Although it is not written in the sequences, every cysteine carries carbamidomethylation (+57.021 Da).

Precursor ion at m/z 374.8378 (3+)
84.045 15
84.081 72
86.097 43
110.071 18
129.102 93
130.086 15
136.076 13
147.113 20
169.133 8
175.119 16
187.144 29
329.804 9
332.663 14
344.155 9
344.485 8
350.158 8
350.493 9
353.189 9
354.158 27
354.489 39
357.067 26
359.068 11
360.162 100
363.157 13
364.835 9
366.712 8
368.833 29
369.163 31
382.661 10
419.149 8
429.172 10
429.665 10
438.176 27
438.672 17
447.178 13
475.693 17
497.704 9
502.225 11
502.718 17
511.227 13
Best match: TKESSEYLK and a calcium ion in place of two protons (+37.947 Da), position not fixed by the fragments (90%)
Observed mass: 1121.492 Da
Peak labels: 147.113: y1+, 382.661: y6++, 447.178: y7++, 511.227: y8++, 129.102: y1-H2O+, 130.086: y1-NH3+, 438.176: y7-H2O++, 438.672: y7-NH3++, 502.225: y8-H2O++, 502.718: y8-NH3++, 368.833: prec-H2O+++, 369.163: prec-NH3+++, 84.045: imm E-H2O, 84.081: imm K-NH3, 86.097: imm L/I, 136.076: imm Y

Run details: The study's record names Homo sapiens and Mus musculus. For digestion, trypsin was used. The instrument in this experiment was Q Exactive.